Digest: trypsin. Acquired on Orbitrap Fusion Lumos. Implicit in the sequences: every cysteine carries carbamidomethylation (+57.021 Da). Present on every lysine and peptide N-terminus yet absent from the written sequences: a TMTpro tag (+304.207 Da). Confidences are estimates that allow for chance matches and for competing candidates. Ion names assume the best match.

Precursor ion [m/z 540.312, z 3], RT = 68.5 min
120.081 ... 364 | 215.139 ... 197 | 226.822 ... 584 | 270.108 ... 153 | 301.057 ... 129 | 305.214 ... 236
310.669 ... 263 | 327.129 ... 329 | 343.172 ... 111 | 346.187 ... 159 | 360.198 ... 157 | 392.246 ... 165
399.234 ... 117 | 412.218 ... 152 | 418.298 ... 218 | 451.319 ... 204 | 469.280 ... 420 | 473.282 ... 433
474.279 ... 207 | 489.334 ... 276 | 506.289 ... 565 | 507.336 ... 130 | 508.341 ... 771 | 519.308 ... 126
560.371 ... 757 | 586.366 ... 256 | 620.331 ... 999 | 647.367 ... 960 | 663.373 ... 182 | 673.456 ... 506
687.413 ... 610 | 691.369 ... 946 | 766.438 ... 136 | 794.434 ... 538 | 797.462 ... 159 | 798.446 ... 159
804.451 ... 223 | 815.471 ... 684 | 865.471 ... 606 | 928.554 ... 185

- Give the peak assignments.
  215.139 -> int TI | 305.214 -> tag ion | 343.172 -> y(3)-17 | 360.198 -> y(3) | 392.246 -> b(1) | 399.234 -> y(7)-18^2+ | 473.282 -> y(4) | 506.289 -> b(2) | 586.366 -> y(5) | 620.331 -> b(3) | 663.373 -> a(4) | 687.413 -> y(6) | 691.369 -> b(4) | 797.462 -> y(7)-18 | 798.446 -> y(7)-17 | 804.451 -> b(5) | 815.471 -> y(7) | 928.554 -> y(8)

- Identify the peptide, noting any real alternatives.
  SNNALQTIINAR
How sure: confident
Not ruled out: none found

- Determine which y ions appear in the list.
  y3, y4, y5, y6, y7 and y8.

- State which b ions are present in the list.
  b1, b2, b3, b4 and b5.